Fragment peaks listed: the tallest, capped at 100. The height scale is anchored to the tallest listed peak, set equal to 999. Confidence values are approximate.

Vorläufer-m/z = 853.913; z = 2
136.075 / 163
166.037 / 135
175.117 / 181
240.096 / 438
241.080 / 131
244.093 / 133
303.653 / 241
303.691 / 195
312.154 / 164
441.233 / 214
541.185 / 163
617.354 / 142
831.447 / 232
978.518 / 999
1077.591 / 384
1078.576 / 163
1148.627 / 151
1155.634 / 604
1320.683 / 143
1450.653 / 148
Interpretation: EQEGDAVFDVVETIR (0.99)
Mods: none
Elemental formula: C73H115N19O28
Matched intensity: 60%
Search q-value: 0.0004
Protein: Phosphoenolpyruvate carboxylase (ppc, A0A1R1JF68)
Measured neutral mass: 1705.811 Da
Peak identities: y1 = 175.117 | b2-H2O = 240.096 | b2-NH3 = 241.080 | int(GDA) = 244.093 | b5-H2O = 541.185 | y5 = 617.354 | y7 = 831.447 | y8 = 978.518 | y9 = 1077.591 | y10 = 1148.627 | y12 = 1320.683

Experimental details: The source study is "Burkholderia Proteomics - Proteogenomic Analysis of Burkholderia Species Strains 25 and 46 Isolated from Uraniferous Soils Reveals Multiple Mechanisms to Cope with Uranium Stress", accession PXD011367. In terms of species, the sample is from Burkholderia sp. H5.7(2011). Sample conditions: strain: SRS-46; genome: SAMN08567954; material: cells; treatment: uranyl nitrate; dose: 1000 µM uranium; time: 1 day; medium: 4 M medium with 0.04% yeast extract. Protease: trypsin. MS instrument: Q Exactive.